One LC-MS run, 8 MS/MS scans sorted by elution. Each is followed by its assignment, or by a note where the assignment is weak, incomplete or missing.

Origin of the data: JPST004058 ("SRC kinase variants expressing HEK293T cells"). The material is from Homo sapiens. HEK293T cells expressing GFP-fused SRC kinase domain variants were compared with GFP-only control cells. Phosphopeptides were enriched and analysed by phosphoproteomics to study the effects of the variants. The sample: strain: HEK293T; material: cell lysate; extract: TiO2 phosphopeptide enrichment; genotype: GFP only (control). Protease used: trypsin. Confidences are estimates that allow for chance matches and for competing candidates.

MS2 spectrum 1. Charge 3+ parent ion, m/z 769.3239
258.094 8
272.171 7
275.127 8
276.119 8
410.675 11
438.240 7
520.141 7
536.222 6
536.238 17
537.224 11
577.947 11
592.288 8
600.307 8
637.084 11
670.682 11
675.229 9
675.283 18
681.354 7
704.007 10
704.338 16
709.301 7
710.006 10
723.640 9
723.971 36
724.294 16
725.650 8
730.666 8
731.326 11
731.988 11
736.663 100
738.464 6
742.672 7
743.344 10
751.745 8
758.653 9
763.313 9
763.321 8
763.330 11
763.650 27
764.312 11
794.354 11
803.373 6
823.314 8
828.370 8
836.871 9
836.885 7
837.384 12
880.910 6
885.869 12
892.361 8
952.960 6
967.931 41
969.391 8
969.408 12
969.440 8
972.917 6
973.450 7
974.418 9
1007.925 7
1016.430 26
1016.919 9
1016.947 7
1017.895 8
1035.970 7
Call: HHSSSSQSGSSIQRHS(+79.97)PS(+79.97)PR
Confidence in the match: very low
Other possibilities: HHSSSSQS(+79.97)GSSIQRHSPS(+79.97)PR, very low; HHSSSS(+79.97)QSGSSIQRHSPS(+79.97)PR, very low; HHSSSSQSGS(+79.97)SIQRHSPS(+79.97)PR, very low
Neutral mass: 2304.950 Da
Peak annotations (first sequence):
258.094 8 n/a
272.171 7 y2
275.127 8 b2
276.119 8 n/a
410.675 11 b8-18^2
438.240 7 y4-98
520.141 7 n/a
536.222 6 b5
536.238 17 n/a
537.224 11 n/a
577.947 11 n/a
592.288 8 n/a
600.307 8 n/a
637.084 11 n/a
670.682 11 n/a
675.229 9 n/a
675.283 18 n/a
681.354 7 n/a
704.007 10 n/a
704.338 16 n/a
709.301 7 n/a
710.006 10 n/a
723.640 9 y19^3
723.971 36 n/a
724.294 16 n/a
725.650 8 n/a
730.666 8 n/a
731.326 11 n/a
731.988 11 n/a
736.663 100 precursor-98^3
738.464 6 n/a
742.672 7 n/a
743.344 10 n/a
751.745 8 n/a
758.653 9 n/a
763.313 9 precursor-18^3
763.321 8 n/a
763.330 11 n/a
763.650 27 precursor-17^3
764.312 11 n/a
794.354 11 n/a
803.373 6 n/a
823.314 8 n/a
828.370 8 n/a
836.871 9 n/a
836.885 7 b16-98^2
837.384 12 b16-98^2+i
880.910 6 n/a
885.869 12 b16^2
892.361 8 n/a
952.960 6 n/a
967.931 41 n/a
969.391 8 n/a
969.408 12 n/a
969.440 8 n/a
972.917 6 y17^2
973.450 7 n/a
974.418 9 n/a
1007.925 7 y18-17^2
1016.430 26 y18^2
1016.919 9 n/a
1016.947 7 n/a
1017.895 8 b18^2
1035.970 7 y19-98^2

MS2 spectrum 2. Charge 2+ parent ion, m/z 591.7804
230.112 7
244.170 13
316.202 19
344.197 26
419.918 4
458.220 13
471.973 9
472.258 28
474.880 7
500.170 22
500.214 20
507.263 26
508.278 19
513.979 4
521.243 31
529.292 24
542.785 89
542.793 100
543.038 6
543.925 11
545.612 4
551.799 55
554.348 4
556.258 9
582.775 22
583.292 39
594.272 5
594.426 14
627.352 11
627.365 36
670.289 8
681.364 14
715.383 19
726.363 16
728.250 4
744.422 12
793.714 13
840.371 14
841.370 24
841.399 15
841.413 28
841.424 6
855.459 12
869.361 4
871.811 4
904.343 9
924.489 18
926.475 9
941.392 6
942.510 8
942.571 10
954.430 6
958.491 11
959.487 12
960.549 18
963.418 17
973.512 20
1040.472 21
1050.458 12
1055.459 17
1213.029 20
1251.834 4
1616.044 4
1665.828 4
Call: AASLDTRGS(+79.97)PK
Confidence in the match: fairly high
Other possibilities: AASLDT(+79.97)RGSPK, very low
PTMs: phosphorylation on S9 | Chemical formula: C45H80N15O20P | Theoretical neutral mass: 1181.5442 Da | Matched intensity: 28% | Cleavages seen: 7 of 10 | Protein's organism: Homo sapiens | Neutral mass: 1181.546 Da
Peak annotations (first sequence):
230.112 7 b3
244.170 13 y2
316.202 19 n/a
344.197 26 n/a
419.918 4 n/a
458.220 13 b5
471.973 9 n/a
472.258 28 n/a
474.880 7 n/a
500.170 22 n/a
500.214 20 n/a
507.263 26 y10-98^2
508.278 19 n/a
513.979 4 n/a
521.243 31 n/a
529.292 24 n/a
542.785 89 n/a
542.793 100 precursor-98^2
543.038 6 n/a
543.925 11 n/a
545.612 4 n/a
551.799 55 n/a
554.348 4 n/a
556.258 9 y10^2
582.775 22 precursor-18^2
583.292 39 n/a
594.272 5 n/a
594.426 14 n/a
627.352 11 y6-98
627.365 36 n/a
670.289 8 n/a
681.364 14 n/a
715.383 19 b7
726.363 16 n/a
728.250 4 n/a
744.422 12 n/a
793.714 13 n/a
840.371 14 y7
841.370 24 n/a
841.399 15 n/a
841.413 28 b9-98
841.424 6 n/a
855.459 12 y8-98
869.361 4 n/a
871.811 4 n/a
904.343 9 n/a
924.489 18 n/a
926.475 9 n/a
941.392 6 n/a
942.510 8 y9-98
942.571 10 n/a
954.430 6 n/a
958.491 11 n/a
959.487 12 n/a
960.549 18 n/a
963.418 17 n/a
973.512 20 n/a
1040.472 21 y9
1050.458 12 n/a
1055.459 17 n/a
1213.029 20 n/a
1251.834 4 n/a
1616.044 4 n/a
1665.828 4 n/a

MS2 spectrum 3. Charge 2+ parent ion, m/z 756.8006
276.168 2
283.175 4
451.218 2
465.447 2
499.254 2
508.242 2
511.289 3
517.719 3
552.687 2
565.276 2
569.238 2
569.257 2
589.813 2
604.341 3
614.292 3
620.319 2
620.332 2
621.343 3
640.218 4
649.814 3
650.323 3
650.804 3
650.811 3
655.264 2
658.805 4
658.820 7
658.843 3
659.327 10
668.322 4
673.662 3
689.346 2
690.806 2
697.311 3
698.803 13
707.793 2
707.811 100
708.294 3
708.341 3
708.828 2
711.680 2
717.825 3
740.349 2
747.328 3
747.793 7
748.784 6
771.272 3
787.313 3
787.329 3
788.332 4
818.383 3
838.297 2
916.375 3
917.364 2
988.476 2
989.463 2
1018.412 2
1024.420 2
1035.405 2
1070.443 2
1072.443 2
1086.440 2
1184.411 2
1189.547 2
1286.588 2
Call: KAES(+79.97)TES(+79.97)IGSSEK
Confidence in the match: very low
Other possibilities: KAES(+79.97)TESIGSS(+79.97)EK, very low; KAEST(+79.97)ESIGSS(+79.97)EK, very low; KAEST(+79.97)ES(+79.97)IGSSEK, very low
Neutral mass: 1511.587 Da
Peak annotations (first sequence):
276.168 2 n/a
283.175 4 n/a
451.218 2 n/a
465.447 2 n/a
499.254 2 b5-98
508.242 2 n/a
511.289 3 n/a
517.719 3 n/a
552.687 2 n/a
565.276 2 n/a
569.238 2 n/a
569.257 2 n/a
589.813 2 n/a
604.341 3 n/a
614.292 3 n/a
620.319 2 y6
620.332 2 n/a
621.343 3 n/a
640.218 4 n/a
649.814 3 n/a
650.323 3 n/a
650.804 3 n/a
650.811 3 n/a
655.264 2 n/a
658.805 4 n/a
658.820 7 n/a
658.843 3 n/a
659.327 10 n/a
668.322 4 n/a
673.662 3 n/a
689.346 2 y7-98
690.806 2 n/a
697.311 3 n/a
698.803 13 n/a
707.793 2 n/a
707.811 100 precursor-98^2
708.294 3 n/a
708.341 3 n/a
708.828 2 n/a
711.680 2 n/a
717.825 3 n/a
740.349 2 n/a
747.328 3 n/a
747.793 7 precursor-18^2
748.784 6 n/a
771.272 3 n/a
787.313 3 n/a
787.329 3 y7
788.332 4 n/a
818.383 3 y8-98
838.297 2 n/a
916.375 3 y8
917.364 2 n/a
988.476 2 n/a
989.463 2 n/a
1018.412 2 n/a
1024.420 2 n/a
1035.405 2 n/a
1070.443 2 n/a
1072.443 2 n/a
1086.440 2 y10-98
1184.411 2 y10
1189.547 2 n/a
1286.588 2 n/a

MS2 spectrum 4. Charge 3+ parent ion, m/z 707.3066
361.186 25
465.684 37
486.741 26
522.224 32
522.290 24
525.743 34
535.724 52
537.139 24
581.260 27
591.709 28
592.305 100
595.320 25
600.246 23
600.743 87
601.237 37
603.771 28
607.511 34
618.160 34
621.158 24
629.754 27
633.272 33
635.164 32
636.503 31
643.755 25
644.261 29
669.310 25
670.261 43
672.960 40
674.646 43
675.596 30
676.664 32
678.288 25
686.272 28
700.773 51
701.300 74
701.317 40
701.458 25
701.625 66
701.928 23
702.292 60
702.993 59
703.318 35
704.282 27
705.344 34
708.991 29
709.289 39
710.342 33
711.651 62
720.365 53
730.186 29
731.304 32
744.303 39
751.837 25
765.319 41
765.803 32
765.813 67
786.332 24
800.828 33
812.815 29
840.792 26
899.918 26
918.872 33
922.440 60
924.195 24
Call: KRSWSS(+79.97)EEESNQATGTSR
Confidence in the match: very low
Other possibilities: KRSWS(+79.97)SEEESNQATGTSR, very low; KRS(+79.97)WSSEEESNQATGTSR, very low
Protein's organism: Homo sapiens | Neutral mass: 2118.898 Da
Peak annotations (first sequence):
361.186 25 n/a
465.684 37 n/a
486.741 26 n/a
522.224 32 n/a
522.290 24 n/a
525.743 34 y10^2
535.724 52 b8^2
537.139 24 n/a
581.260 27 y11-18^2
591.709 28 n/a
592.305 100 y6
595.320 25 n/a
600.246 23 b9^2
600.743 87 n/a
601.237 37 n/a
603.771 28 n/a
607.511 34 n/a
618.160 34 n/a
621.158 24 n/a
629.754 27 n/a
633.272 33 n/a
635.164 32 n/a
636.503 31 n/a
643.755 25 b10^2
644.261 29 b10^2+i
669.310 25 n/a
670.261 43 n/a
672.960 40 n/a
674.646 43 precursor-98^3
675.596 30 n/a
676.664 32 n/a
678.288 25 n/a
686.272 28 n/a
700.773 51 b11^2
701.300 74 precursor-18^3
701.317 40 n/a
701.458 25 n/a
701.625 66 precursor-17^3
701.928 23 n/a
702.292 60 n/a
702.993 59 n/a
703.318 35 n/a
704.282 27 n/a
705.344 34 n/a
708.991 29 n/a
709.289 39 n/a
710.342 33 n/a
711.651 62 n/a
720.365 53 y7
730.186 29 n/a
731.304 32 n/a
744.303 39 n/a
751.837 25 n/a
765.319 41 n/a
765.803 32 n/a
765.813 67 n/a
786.332 24 n/a
800.828 33 n/a
812.815 29 n/a
840.792 26 n/a
899.918 26 n/a
918.872 33 n/a
922.440 60 n/a
924.195 24 n/a

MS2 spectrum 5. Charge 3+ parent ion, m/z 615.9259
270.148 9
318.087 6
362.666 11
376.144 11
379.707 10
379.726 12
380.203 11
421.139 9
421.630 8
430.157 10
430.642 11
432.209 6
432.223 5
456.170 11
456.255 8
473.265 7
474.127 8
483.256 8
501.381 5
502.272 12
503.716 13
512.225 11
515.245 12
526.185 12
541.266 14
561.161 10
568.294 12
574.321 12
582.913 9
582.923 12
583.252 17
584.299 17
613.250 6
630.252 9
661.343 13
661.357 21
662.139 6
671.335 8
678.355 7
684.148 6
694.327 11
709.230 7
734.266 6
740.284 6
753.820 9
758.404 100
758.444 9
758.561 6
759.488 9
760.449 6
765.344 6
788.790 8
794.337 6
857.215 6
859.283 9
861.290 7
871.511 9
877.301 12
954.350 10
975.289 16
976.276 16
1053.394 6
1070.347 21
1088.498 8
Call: T(+79.97)QSSSC(+57.02)EDLPSTTQPK
Confidence in the match: very low
Other possibilities: TQSS(+79.97)SC(+57.02)EDLPSTTQPK, very low; TQSSS(+79.97)C(+57.02)EDLPSTTQPK, very low; TQS(+79.97)SSC(+57.02)EDLPSTTQPK, very low
Protein's organism: Homo sapiens | Neutral mass: 1844.756 Da
Peak annotations (first sequence):
270.148 9 n/a
318.087 6 n/a
362.666 11 n/a
376.144 11 n/a
379.707 10 y7^2
379.726 12 n/a
380.203 11 n/a
421.139 9 n/a
421.630 8 n/a
430.157 10 n/a
430.642 11 n/a
432.209 6 n/a
432.223 5 n/a
456.170 11 n/a
456.255 8 n/a
473.265 7 y4
474.127 8 n/a
483.256 8 n/a
501.381 5 n/a
502.272 12 n/a
503.716 13 n/a
512.225 11 n/a
515.245 12 int PSTTQ
526.185 12 n/a
541.266 14 n/a
561.161 10 n/a
568.294 12 n/a
574.321 12 y5
582.913 9 n/a
582.923 12 n/a
583.252 17 n/a
584.299 17 n/a
613.250 6 n/a
630.252 9 n/a
661.343 13 n/a
661.357 21 y6
662.139 6 n/a
671.335 8 n/a
678.355 7 n/a
684.148 6 n/a
694.327 11 n/a
709.230 7 n/a
734.266 6 n/a
740.284 6 n/a
753.820 9 n/a
758.404 100 y7
758.444 9 n/a
758.561 6 n/a
759.488 9 n/a
760.449 6 n/a
765.344 6 n/a
788.790 8 n/a
794.337 6 n/a
857.215 6 n/a
859.283 9 n/a
861.290 7 n/a
871.511 9 n/a
877.301 12 b8-98
954.350 10 n/a
975.289 16 b8
976.276 16 n/a
1053.394 6 n/a
1070.347 21 b9-18
1088.498 8 n/a

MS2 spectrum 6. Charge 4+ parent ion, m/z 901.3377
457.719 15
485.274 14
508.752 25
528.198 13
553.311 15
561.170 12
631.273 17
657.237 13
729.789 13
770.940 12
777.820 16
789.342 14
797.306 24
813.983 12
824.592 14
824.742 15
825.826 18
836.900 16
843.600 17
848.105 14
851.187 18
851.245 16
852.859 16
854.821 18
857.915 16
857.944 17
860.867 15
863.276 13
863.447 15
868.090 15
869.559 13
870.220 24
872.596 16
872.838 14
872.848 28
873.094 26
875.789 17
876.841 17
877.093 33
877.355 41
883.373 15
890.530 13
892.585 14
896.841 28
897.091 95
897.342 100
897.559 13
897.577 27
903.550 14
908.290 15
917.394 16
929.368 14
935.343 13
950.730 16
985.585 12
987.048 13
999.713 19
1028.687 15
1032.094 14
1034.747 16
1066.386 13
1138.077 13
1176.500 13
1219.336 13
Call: EGEETEGS(+79.97)EEDDKENDKTEEM(+15.99)PNDS(+79.97)VLENK
Confidence in the match: very low
Other possibilities: EGEETEGSEEDDKENDKT(+79.97)EEM(+15.99)PNDS(+79.97)VLENK, very low; EGEET(+79.97)EGSEEDDKENDKTEEM(+15.99)PNDS(+79.97)VLENK, very low; EGEET(+79.97)EGS(+79.97)EEDDKENDKTEEM(+15.99)PNDSVLENK, very low
Neutral mass: 3601.322 Da
Peak annotations (first sequence):
457.719 15 n/a
485.274 14 y4-18
508.752 25 n/a
528.198 13 b5-18
553.311 15 n/a
561.170 12 n/a
631.273 17 n/a
657.237 13 b6-18
729.789 13 n/a
770.940 12 n/a
777.820 16 n/a
789.342 14 n/a
797.306 24 n/a
813.983 12 n/a
824.592 14 n/a
824.742 15 n/a
825.826 18 n/a
836.900 16 n/a
843.600 17 n/a
848.105 14 n/a
851.187 18 n/a
851.245 16 n/a
852.859 16 n/a
854.821 18 y28^4
857.915 16 n/a
857.944 17 n/a
860.867 15 n/a
863.276 13 n/a
863.447 15 n/a
868.090 15 n/a
869.559 13 n/a
870.220 24 n/a
872.596 16 n/a
872.838 14 n/a
872.848 28 n/a
873.094 26 n/a
875.789 17 n/a
876.841 17 precursor-98^4
877.093 33 precursor-98^4+i
877.355 41 n/a
883.373 15 n/a
890.530 13 n/a
892.585 14 n/a
896.841 28 precursor-18^4
897.091 95 precursor-17^4
897.342 100 precursor-17^4+i
897.559 13 n/a
897.577 27 n/a
903.550 14 n/a
908.290 15 n/a
917.394 16 n/a
929.368 14 n/a
935.343 13 n/a
950.730 16 n/a
985.585 12 n/a
987.048 13 n/a
999.713 19 n/a
1028.687 15 n/a
1032.094 14 n/a
1034.747 16 n/a
1066.386 13 n/a
1138.077 13 n/a
1176.500 13 n/a
1219.336 13 n/a

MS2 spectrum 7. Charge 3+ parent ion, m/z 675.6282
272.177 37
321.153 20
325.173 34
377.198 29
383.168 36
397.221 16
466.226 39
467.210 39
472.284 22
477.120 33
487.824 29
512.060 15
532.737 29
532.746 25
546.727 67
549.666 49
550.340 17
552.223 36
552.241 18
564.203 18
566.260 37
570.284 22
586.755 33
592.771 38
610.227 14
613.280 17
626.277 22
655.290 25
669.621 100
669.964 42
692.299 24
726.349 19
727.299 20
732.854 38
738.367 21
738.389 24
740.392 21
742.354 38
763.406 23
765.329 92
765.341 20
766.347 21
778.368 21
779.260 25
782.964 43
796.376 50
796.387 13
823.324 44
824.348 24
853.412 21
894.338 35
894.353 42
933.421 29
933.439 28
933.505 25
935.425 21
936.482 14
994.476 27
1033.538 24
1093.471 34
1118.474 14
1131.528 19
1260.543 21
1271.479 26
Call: SDKS(+79.97)PDLAPTPAPQST(+79.97)PR
Confidence in the match: low
Other possibilities: SDKS(+79.97)PDLAPTPAPQS(+79.97)TPR, very low; S(+79.97)DKSPDLAPTPAPQST(+79.97)PR, very low; S(+79.97)DKSPDLAPTPAPQS(+79.97)TPR, very low
Protein's organism: Homo sapiens | Neutral mass: 2023.863 Da
Peak annotations (first sequence):
272.177 37 n/a
321.153 20 n/a
325.173 34 n/a
377.198 29 n/a
383.168 36 y6^2
397.221 16 n/a
466.226 39 n/a
467.210 39 y8^2
472.284 22 n/a
477.120 33 n/a
487.824 29 n/a
512.060 15 n/a
532.737 29 n/a
532.746 25 n/a
546.727 67 b10^2
549.666 49 n/a
550.340 17 n/a
552.223 36 n/a
552.241 18 n/a
564.203 18 n/a
566.260 37 y10^2
570.284 22 n/a
586.755 33 b11-17^2
592.771 38 y11-18^2
610.227 14 n/a
613.280 17 n/a
626.277 22 n/a
655.290 25 n/a
669.621 100 precursor-18^3
669.964 42 precursor-17^3
692.299 24 n/a
726.349 19 n/a
727.299 20 n/a
732.854 38 n/a
738.367 21 n/a
738.389 24 y7-98
740.392 21 n/a
742.354 38 n/a
763.406 23 n/a
765.329 92 y6
765.341 20 n/a
766.347 21 n/a
778.368 21 n/a
779.260 25 n/a
782.964 43 n/a
796.376 50 n/a
796.387 13 b8-98
823.324 44 b7
824.348 24 n/a
853.412 21 n/a
894.338 35 n/a
894.353 42 b8
933.421 29 y8
933.439 28 n/a
933.505 25 n/a
935.425 21 n/a
936.482 14 y9-98
994.476 27 b10-98
1033.538 24 y10-98
1093.471 34 n/a
1118.474 14 n/a
1131.528 19 y10
1260.543 21 b12
1271.479 26 n/a

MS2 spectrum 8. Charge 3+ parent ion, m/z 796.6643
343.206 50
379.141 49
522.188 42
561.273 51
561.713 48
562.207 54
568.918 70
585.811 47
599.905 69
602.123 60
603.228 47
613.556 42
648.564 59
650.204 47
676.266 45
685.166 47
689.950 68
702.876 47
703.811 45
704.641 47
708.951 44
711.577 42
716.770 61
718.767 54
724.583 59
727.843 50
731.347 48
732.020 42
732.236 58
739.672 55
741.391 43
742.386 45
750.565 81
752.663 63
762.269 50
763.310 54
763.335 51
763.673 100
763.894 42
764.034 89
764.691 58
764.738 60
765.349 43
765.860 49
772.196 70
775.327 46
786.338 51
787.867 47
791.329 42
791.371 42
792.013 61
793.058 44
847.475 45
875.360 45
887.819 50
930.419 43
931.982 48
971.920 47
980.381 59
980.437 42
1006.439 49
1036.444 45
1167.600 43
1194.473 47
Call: AFC(+57.02)SHRS(+79.97)NT(+79.97)PESIAETPPAR
Confidence in the match: low
Other possibilities: AFC(+57.02)S(+79.97)HRSNT(+79.97)PESIAETPPAR, very low; AFC(+57.02)S(+79.97)HRS(+79.97)NTPESIAETPPAR, very low
Protein's organism: Homo sapiens | Neutral mass: 2386.971 Da
Peak annotations (first sequence):
343.206 50 y3
379.141 49 b3
522.188 42 n/a
561.273 51 n/a
561.713 48 n/a
562.207 54 b9-98^2
568.918 70 n/a
585.811 47 n/a
599.905 69 n/a
602.123 60 n/a
603.228 47 b5
613.556 42 n/a
648.564 59 n/a
650.204 47 n/a
676.266 45 n/a
685.166 47 n/a
689.950 68 n/a
702.876 47 n/a
703.811 45 n/a
704.641 47 n/a
708.951 44 n/a
711.577 42 n/a
716.770 61 n/a
718.767 54 b12-98^2
724.583 59 n/a
727.843 50 n/a
731.347 48 n/a
732.020 42 n/a
732.236 58 n/a
739.672 55 n/a
741.391 43 y7
742.386 45 n/a
750.565 81 n/a
752.663 63 n/a
762.269 50 n/a
763.310 54 n/a
763.335 51 n/a
763.673 100 n/a
763.894 42 n/a
764.034 89 n/a
764.691 58 n/a
764.738 60 n/a
765.349 43 n/a
765.860 49 n/a
772.196 70 n/a
775.327 46 b13-98^2
786.338 51 n/a
787.867 47 n/a
791.329 42 n/a
791.371 42 n/a
792.013 61 n/a
793.058 44 n/a
847.475 45 n/a
875.360 45 b15-98^2
887.819 50 n/a
930.419 43 n/a
931.982 48 n/a
971.920 47 n/a
980.381 59 n/a
980.437 42 n/a
1006.439 49 n/a
1036.444 45 y18-98^2
1167.600 43 y11
1194.473 47 n/a